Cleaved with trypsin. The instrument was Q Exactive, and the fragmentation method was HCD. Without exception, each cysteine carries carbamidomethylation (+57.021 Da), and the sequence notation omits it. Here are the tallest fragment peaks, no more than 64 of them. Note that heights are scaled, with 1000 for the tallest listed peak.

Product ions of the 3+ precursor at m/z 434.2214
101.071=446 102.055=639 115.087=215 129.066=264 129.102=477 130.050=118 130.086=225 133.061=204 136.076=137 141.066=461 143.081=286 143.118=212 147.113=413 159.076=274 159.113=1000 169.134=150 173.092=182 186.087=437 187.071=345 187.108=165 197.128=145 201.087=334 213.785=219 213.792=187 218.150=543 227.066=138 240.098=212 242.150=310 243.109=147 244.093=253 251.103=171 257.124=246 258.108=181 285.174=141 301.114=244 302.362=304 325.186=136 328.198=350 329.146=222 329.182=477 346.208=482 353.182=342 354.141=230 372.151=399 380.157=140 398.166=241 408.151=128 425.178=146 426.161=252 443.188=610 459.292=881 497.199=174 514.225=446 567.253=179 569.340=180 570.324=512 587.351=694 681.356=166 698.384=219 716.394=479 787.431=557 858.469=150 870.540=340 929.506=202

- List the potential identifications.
  ADGQAAAEQIQAK [99%]

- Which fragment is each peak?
  459.292 y4; 587.351 y5; 102.055 immonium E; 443.188 b5; 787.431 y7; 218.150 y2; 570.324 y5-NH3; 346.208 y3; 716.394 y6; 129.102 y1-H2O; 329.182 y3-NH3; 101.071 immonium Q; 514.225 b6; 186.087 int. GQ; 147.113 y1; 372.151 b4; 328.198 y3-H2O; 187.071 b2; 201.087 int. AE; 242.150 int. QI; 143.081 int. AA; 159.076 a2; 244.093 b3; 426.161 b5-NH3; 257.124 int. GQA; 301.114 int. DGQ; 354.141 b4-H2O; 130.086 y1-NH3; 329.146 int. AEQ; 698.384 y6-H2O; 115.087 int. AA-CO; 240.098 int. EQ-H2O; 929.506 y9; 173.092 int. AE-CO; 258.108 int. EQ; 567.253 b7-H2O; 497.199 b6-NH3; 858.469 y8; 425.178 b5-H2O

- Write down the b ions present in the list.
  b2, b3, b4, b5 and b6.

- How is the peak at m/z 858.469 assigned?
  m/z 858.469 = y8; the last 8 residues (AAEQIQAK), charge 1+.